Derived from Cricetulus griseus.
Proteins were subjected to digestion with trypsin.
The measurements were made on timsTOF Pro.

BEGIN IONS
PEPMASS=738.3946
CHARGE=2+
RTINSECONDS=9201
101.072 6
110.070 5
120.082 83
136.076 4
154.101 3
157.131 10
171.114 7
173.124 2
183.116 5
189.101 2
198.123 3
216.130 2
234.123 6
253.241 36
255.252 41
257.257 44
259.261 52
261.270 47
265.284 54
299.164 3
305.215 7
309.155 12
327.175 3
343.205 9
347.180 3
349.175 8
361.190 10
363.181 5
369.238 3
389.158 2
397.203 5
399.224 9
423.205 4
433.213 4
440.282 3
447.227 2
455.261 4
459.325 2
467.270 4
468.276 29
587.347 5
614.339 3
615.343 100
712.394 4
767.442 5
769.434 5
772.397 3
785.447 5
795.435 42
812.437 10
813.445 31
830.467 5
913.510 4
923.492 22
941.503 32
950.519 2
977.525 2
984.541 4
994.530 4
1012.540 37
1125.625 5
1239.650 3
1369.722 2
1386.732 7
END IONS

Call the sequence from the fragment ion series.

Precursor m/z = 738.3946, charge = 2+, neutral mass = 1474.775 Da.

We read the b series from the N-terminus, starting from a proton (1.007):
b1 468.276: +467.269 = Y with the terminal +304.21
b2 615.343: +147.067 = F
b3 712.394: +97.051 = P
b4 813.445: +101.051 = T
b5 941.503: +128.058 = Q
b6 1012.540: +71.037 = A
b7 1125.625: +113.085 = L/I
b9 1386.732: +261.107 = a gap that fits F + N (order open)
The last b ion falls 71.04 short of MH+ minus water, which corresponds to A

Together the steps give [+304.2071]-YFPTQAL[261.107 Da]A, with each open stretch written as its mass. I and L are not distinguished.

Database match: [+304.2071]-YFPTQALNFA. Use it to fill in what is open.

The gap of 261.107 is NF, calculated 261.111.
Total: 1474.778 Da calculated, 1474.775 Da from the precursor.

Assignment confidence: 0.99
Peaks accounted for: 101.072 [imm(Q)], 120.082 [imm(F)], 136.076 [imm(Y)], 305.215 [tag ion], 440.282 [a1], 447.227 [y4-NH3], 468.276 [b1], 587.347 [a2], 615.343 [b2], 712.394 [b3], 785.447 [a4], 795.435 [b4-H2O], 813.445 [b4], 913.510 [a5], 923.492 [b5-H2O], 941.503 [b5], 984.541 [a6], 994.530 [b6-H2O], 1012.540 [b6], 1125.625 [b7], 1386.732 [b9]